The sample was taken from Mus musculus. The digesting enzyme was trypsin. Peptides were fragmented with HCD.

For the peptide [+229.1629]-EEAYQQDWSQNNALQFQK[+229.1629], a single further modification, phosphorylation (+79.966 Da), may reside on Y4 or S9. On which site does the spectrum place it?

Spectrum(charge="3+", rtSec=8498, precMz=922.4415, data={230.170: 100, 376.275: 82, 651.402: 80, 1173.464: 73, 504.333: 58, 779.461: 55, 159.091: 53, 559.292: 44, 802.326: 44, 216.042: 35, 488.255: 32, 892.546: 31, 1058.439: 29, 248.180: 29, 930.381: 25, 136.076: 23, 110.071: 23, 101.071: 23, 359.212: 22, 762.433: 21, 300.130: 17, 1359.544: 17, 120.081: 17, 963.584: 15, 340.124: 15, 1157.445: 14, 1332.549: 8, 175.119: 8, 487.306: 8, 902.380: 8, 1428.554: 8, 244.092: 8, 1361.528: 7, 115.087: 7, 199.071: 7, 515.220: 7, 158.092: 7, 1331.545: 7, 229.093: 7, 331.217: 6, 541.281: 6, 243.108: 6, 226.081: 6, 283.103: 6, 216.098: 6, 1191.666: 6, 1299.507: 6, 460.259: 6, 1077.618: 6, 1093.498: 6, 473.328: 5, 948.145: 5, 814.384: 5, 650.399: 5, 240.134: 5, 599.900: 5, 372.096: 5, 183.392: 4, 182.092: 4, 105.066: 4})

site: Y4 | peptide: [+229.1629]-EEAY[+79.9663]QQDWSQNNALQFQK[+229.1629]. The ion evidence from b4 at 802.326, b6 at 1058.439 and b7 at 1173.464 matches a modified Y4 and not a modification on S9.

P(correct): 99%
Annotated peaks:
- 101.071: imm. Q
- 120.081: imm. F
- 136.076: imm. Y
- 159.091: imm. W
- 216.042: imm. Y(ph)
- 216.098: SQ internal
- 229.093: NN internal
- 230.170: intact tag
- 243.108: QN internal
- 244.092: QD internal
- 300.130: NNA internal
- 331.217: a1
- 359.212: b1
- 372.096: Y[+79.9663]Q internal
- 376.275: y1
- 460.259: a2
- 487.306: y2-17
- 488.255: b2
- 504.333: y2
- 541.281: b3-18
- 559.292: b3
- 651.402: y3
- 762.433: y4-17
- 779.461: y4
- 802.326: b4
- 892.546: y5
- 902.380: a5
- 930.381: b5
- 963.584: y6
- 1058.439: b6
- 1077.618: y7
- 1173.464: b7
- 1191.666: y8
- 1331.545: a8
- 1332.549: a8 isotope
- 1359.544: b8
- 1428.554: b9-18